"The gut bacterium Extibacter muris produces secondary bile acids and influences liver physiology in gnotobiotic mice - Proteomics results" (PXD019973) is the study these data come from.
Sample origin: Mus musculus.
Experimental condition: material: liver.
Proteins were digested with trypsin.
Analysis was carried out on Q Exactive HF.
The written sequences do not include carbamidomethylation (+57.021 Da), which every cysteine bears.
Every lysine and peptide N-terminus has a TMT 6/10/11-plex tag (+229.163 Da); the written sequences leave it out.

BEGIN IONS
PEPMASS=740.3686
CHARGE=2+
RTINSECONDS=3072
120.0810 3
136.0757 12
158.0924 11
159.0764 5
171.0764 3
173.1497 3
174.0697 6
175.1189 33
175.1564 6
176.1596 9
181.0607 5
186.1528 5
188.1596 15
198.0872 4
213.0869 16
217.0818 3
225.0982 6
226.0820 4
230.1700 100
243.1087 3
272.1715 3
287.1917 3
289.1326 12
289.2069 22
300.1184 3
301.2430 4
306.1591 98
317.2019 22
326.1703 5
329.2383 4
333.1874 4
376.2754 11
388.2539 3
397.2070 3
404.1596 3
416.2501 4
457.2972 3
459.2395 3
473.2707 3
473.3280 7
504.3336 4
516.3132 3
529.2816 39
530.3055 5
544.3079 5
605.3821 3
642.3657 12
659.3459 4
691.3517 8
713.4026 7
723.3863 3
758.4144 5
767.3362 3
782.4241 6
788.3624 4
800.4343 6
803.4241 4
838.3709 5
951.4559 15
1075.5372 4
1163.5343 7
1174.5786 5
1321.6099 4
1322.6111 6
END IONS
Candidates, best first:
- SPDIASASTDMR	99%
Modifications: only the fixed ones
Theoretical neutral mass: 1478.7238 Da
Mass error: -0.8 ppm
Intensity explained: 68%
Bond coverage: 7 of 11
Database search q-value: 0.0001
Protein match: Cordon-bleu protein-like 1 (Cobll1, Q3UMF0)
Protein's organism: Mus musculus
Labelled peaks: 158.09 y1-NH3, 159.08 internal AS, 175.12 y1, 213.09 internal PD, 217.08 internal TD, 230.17 cleaved tag, 289.13 y2-NH3, 289.21 a1, 306.16 y2, 317.20 b1, 326.17 internal PDI, 397.21 internal PDIA, 404.16 y3-NH3, 529.28 b3, 642.37 b4, 713.40 b5, 767.34 y7, 782.42 b6-H2O, 800.43 b6, 838.37 y8, 951.46 y9, 1163.53 y11, 1174.58 b10